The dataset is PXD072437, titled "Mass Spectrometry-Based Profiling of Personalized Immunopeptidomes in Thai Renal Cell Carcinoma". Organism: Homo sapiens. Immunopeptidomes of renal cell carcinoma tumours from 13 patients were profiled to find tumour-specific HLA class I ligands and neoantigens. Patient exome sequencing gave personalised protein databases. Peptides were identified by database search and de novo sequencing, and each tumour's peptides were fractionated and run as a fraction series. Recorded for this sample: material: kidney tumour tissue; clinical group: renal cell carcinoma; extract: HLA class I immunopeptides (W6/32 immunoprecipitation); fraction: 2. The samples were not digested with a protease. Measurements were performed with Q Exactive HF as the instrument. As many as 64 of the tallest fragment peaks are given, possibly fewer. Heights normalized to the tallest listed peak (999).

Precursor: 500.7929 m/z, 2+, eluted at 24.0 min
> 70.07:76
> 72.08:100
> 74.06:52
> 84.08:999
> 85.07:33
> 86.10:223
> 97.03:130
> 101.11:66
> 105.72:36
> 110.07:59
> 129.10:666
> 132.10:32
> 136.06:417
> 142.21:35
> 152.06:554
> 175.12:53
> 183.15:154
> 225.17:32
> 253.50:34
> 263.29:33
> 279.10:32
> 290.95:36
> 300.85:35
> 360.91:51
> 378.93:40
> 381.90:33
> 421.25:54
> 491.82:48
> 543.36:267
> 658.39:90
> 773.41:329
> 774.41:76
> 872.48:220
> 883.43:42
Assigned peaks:
  132.10 y1 +L
  543.36 y5
  658.39 y6 +D
  773.41 y7 +D
  872.48 y8 +V
  101.11 a1
  72.08 Imm-V
  84.08 Imm-K-17
  86.10 Imm-L/I
Candidate: KVDDARALL
How sure: very high
PTMs: none
Mass error: -0.0 ppm
Cleavages seen: 5 of 8
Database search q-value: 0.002
Protein match: Leucine-rich PPR motif-containing protein, mitochondrial (LRPPRC, P42704)
Residues: 1266-1274
Species: Homo sapiens
Neutral mass: 999.571 Da